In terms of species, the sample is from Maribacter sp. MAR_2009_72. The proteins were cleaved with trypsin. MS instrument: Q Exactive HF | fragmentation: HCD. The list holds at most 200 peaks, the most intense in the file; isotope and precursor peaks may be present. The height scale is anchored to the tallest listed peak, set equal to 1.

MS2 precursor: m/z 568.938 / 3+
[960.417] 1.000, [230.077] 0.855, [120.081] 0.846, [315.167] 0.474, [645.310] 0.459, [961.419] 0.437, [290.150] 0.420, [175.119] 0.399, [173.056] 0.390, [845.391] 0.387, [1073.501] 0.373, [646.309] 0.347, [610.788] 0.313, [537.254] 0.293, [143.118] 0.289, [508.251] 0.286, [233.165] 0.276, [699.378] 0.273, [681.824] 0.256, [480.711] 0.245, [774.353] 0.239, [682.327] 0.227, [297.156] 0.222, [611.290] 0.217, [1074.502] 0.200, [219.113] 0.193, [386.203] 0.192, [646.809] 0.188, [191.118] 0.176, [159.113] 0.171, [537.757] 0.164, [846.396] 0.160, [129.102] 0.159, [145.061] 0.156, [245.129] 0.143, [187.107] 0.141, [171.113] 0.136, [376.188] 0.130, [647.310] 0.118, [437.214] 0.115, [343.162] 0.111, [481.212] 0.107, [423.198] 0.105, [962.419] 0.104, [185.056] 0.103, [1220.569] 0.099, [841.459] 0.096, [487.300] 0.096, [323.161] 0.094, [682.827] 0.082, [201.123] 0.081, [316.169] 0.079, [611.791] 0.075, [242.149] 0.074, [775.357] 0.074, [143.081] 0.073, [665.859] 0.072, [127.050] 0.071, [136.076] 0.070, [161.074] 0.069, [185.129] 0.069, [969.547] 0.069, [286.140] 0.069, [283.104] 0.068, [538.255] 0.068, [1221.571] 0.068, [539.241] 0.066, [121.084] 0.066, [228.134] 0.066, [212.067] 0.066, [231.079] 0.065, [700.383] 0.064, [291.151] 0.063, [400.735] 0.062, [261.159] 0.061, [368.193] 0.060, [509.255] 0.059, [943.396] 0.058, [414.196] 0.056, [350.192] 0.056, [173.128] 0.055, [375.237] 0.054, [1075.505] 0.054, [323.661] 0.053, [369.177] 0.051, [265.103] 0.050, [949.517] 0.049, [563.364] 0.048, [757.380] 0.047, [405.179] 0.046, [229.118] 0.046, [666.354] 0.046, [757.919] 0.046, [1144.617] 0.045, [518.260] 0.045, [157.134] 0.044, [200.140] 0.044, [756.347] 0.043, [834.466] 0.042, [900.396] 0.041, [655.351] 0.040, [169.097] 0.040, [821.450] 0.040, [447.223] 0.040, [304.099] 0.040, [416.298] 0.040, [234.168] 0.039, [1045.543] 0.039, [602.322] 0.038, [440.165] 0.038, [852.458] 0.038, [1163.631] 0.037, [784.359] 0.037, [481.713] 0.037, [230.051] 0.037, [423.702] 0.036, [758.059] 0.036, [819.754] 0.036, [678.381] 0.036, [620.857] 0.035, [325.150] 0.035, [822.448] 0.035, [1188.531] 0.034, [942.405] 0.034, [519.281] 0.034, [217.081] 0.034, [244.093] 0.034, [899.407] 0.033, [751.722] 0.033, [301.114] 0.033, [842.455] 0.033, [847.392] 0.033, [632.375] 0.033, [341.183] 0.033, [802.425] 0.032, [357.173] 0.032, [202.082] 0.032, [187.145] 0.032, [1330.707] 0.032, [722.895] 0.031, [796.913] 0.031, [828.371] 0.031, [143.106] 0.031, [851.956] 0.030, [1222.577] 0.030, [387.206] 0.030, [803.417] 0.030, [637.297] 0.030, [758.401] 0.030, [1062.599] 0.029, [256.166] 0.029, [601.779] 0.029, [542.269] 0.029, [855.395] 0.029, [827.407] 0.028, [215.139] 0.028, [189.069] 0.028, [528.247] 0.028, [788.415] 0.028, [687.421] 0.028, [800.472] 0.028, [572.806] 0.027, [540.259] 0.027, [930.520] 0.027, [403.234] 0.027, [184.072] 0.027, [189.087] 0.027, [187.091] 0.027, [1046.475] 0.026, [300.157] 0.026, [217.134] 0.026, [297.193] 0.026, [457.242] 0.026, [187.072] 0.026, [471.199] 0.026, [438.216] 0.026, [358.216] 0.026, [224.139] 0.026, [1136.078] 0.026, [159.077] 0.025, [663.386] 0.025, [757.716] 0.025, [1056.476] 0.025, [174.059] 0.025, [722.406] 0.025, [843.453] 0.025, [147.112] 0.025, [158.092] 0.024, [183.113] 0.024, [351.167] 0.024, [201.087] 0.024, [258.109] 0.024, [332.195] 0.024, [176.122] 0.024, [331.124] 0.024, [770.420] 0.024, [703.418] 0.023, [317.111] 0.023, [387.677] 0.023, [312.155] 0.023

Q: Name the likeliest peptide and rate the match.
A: N[Deamidated]GGIAAFIDAEHAFDR (98%)

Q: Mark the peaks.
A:
| m/z | ion |
|---|---|
| 120.081 | immonium F |
| 121.084 | immonium F isotope |
| 143.081 | internal AA |
| 143.118 | internal GI-CO |
| 145.061 | a2+ |
| 157.134 | internal IA-CO |
| 158.092 | y1-NH3+ |
| 159.077 | internal DA-CO |
| 171.113 | internal GI |
| 173.056 | b2+ |
| 174.059 | b2+ isotope |
| 175.119 | y1+ |
| 176.122 | y1+ isotope |
| 185.129 | internal IA |
| 187.072 | internal DA |
| 201.087 | internal AE |
| 201.123 | internal ID-CO |
| 202.082 | a3+ |
| 212.067 | b3-H2O+ |
| 219.113 | y3++ |
| 228.134 | internal GGI |
| 229.118 | internal ID |
| 230.077 | b3+ |
| 231.079 | b3+ isotope |
| 233.165 | internal FI-CO |
| 234.168 | internal FI-CO isotope |
| 242.149 | internal GIA |
| 256.166 | internal IAA |
| 261.159 | internal FI |
| 290.150 | internal AAF |
| 291.151 | internal AAF isotope |
| 300.157 | internal IDA |
| 315.167 | a4+ |
| 316.169 | a4+ isotope |
| 323.161 | y5++ |
| 323.661 | y5++ isotope |
| 325.150 | b4-H2O+ |
| 332.195 | internal AFI |
| 343.162 | b4+ |
| 376.188 | internal FID |
| 386.203 | a5+ |
| 387.206 | a5+ isotope |
| 387.677 | y6++ |
| 403.234 | internal IAAF |
| 414.196 | b5+ |
| 423.198 | y7++ |
| 423.702 | y7++ isotope |
| 437.214 | y3+ |
| 438.216 | y3+ isotope |
| 447.223 | internal AFID |
| 471.199 | internal HAFD |
| 480.711 | y8++ |
| 481.212 | y8++ isotope |
| 481.713 | y8++ 2nd isotope |
| 508.251 | y4+ |
| 509.255 | y4+ isotope |
| 528.247 | y9-H2O++ |
| 537.254 | y9++ |
| 537.757 | y9++ isotope |
| 538.255 | y9++ 2nd isotope |
| 601.779 | y10-H2O++ |
| 610.788 | y10++ |
| 611.290 | y10++ isotope |
| 611.791 | y10++ 2nd isotope |
| 637.297 | y11-H2O++ |
| 645.310 | y5+ |
| 646.309 | y5+ isotope |
| 647.310 | y5+ 2nd isotope |
| 681.824 | y12++ |
| 682.327 | y12++ isotope |
| 682.827 | y12++ 2nd isotope |
| 756.347 | y6-H2O+ |
| 774.353 | y6+ |
| 775.357 | y6+ isotope |
| 828.371 | y7-NH3+ |
| 845.391 | y7+ |
| 846.396 | y7+ isotope |
| 847.392 | y7+ 2nd isotope |
| 942.405 | y8-H2O+ |
| 943.396 | y8-NH3+ |
| 960.417 | y8+ |
| 961.419 | y8+ isotope |
| 962.419 | y8+ 2nd isotope |
| 1056.476 | y9-NH3+ |
| 1073.501 | y9+ |
| 1074.502 | y9+ isotope |
| 1075.505 | y9+ 2nd isotope |
| 1220.569 | y10+ |
| 1221.571 | y10+ isotope |
| 1222.577 | y10+ 2nd isotope |